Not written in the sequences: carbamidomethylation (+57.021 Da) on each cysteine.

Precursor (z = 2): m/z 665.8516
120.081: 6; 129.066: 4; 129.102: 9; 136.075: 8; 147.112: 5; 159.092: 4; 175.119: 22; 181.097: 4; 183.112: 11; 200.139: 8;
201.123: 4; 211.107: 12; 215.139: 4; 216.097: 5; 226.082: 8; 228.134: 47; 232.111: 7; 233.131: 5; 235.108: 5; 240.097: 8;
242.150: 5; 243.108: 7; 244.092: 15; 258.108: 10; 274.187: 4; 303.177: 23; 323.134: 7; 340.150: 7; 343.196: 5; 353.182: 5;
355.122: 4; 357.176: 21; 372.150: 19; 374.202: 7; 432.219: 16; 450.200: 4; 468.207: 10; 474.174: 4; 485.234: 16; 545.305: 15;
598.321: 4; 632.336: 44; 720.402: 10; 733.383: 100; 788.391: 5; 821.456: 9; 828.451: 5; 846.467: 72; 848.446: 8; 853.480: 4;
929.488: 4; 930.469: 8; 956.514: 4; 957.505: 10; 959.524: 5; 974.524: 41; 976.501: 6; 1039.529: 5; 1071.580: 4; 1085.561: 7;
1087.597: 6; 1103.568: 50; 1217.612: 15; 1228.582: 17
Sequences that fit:
1) INEQLTSLEQR (prob. 99%)
Mass error: -0.1 ppm
Explained intensity: 77%
Cleavages seen: 10 of 10
Measured neutral mass: 1329.689 Da
Explained peaks: 175.119 = y1, 183.112 = int(SL-18), 200.139 = a2, 201.123 = int(SL), 211.107 = b2-17, 215.139 = int(LT), 216.097 = int(NE-28), 226.082 = int(NE-18), 228.134 = b2, 240.097 = int(EQ-18), 242.150 = int(QL), 244.092 = int(NE), 258.108 = int(EQ), 303.177 = y2, 340.150 = b3-17, 343.196 = int(QLT), 357.176 = b3, 372.150 = int(NEQ), 432.219 = y3, 468.207 = b4-17, 485.234 = b4, 545.305 = y4, 598.321 = b5, 632.336 = y5, 733.383 = y6, 828.451 = y7-18, 846.467 = y7, 956.514 = y8-18, 957.505 = y8-17, 974.524 = y8, 1085.561 = y9-18, 1103.568 = y9, 1217.612 = y10

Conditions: The digestion used trypsin. Fragmentation was done with HCD.